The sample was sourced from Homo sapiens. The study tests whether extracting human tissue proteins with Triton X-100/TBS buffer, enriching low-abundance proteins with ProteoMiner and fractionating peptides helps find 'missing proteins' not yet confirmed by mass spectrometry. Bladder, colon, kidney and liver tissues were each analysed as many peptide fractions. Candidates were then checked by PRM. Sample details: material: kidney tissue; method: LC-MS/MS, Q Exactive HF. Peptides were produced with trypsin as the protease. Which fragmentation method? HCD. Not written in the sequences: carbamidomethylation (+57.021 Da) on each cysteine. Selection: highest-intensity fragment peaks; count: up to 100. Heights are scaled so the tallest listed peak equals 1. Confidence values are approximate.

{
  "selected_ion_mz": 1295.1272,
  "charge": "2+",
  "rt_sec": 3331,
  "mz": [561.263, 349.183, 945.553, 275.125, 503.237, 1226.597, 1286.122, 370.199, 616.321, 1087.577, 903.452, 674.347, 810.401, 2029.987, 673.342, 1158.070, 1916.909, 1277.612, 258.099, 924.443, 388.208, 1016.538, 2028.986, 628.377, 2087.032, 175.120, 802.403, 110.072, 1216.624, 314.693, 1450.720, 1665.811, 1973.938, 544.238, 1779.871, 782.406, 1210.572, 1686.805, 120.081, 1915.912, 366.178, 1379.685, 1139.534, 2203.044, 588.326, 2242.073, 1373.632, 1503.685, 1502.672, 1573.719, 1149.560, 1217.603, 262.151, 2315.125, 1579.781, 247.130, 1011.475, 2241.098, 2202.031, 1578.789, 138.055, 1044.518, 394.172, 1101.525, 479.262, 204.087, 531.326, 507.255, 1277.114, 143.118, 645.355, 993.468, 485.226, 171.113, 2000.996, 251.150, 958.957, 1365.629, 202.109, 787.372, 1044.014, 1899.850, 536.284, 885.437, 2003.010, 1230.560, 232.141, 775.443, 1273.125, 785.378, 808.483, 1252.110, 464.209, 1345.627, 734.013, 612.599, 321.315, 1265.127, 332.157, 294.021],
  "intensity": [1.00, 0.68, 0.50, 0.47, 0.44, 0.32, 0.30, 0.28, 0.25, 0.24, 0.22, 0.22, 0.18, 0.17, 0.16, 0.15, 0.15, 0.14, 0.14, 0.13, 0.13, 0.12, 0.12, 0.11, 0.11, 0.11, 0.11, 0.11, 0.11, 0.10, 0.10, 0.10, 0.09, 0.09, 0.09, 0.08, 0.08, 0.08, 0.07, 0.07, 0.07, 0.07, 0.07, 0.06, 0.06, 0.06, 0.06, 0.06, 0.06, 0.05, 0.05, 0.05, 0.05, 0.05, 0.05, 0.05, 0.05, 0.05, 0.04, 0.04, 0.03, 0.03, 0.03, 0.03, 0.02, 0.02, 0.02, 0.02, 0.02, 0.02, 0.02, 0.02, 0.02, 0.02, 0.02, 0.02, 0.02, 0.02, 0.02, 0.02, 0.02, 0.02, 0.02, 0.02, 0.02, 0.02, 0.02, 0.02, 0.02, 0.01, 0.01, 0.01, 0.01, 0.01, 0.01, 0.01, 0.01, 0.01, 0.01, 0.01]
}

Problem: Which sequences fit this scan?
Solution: HHLDLGHNSQAYEALTQIPDSSR
Match probability: 0.99

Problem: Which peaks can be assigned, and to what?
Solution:
110.072,H immonium
143.118,internal LG-CO
171.113,internal LG
175.120,y1
247.130,a2
251.150,internal HL
262.151,y2
275.125,b2
332.157,y3-NH3
349.183,y3
366.178,internal HLD
370.199,b3-H2O
388.208,b3
464.209,y4
479.262,internal HLDL
485.226,b4-H2O
503.237,b4
544.238,y5-NH3
561.263,y5
588.326,a5
616.321,b5
673.342,b6
674.347,y6
782.406,a7
785.378,y7-NH3
802.403,y7
810.401,b7
885.437,y8-H2O
903.452,y8
924.443,b8
958.957,y17^2+
993.468,b9-H2O
1011.475,b9
1016.538,y9
1044.014,y19^2+
1044.518,y19^2+ iso1
1087.577,y10
1101.525,y20^2+
1139.534,b10
1149.560,y21-NH3^2+
1158.070,y21^2+
1210.572,b11
1216.624,y11
1217.603,y22-H2O^2+
1226.597,y22^2+
1286.122,prec-H2O^2+
1373.632,b12
1379.685,y12
1450.720,y13
1502.672,b13
1503.685,b13 iso1
1573.719,b14
1578.789,y14
1579.781,y14 iso1
1665.811,y15
1686.805,b15
1779.871,y16
1915.912,b17
1916.909,y17
1973.938,y18
2000.996,a18
2028.986,b18
2029.987,b18 iso1
2087.032,y19
2202.031,y20
2203.044,y20 iso1
2315.125,y21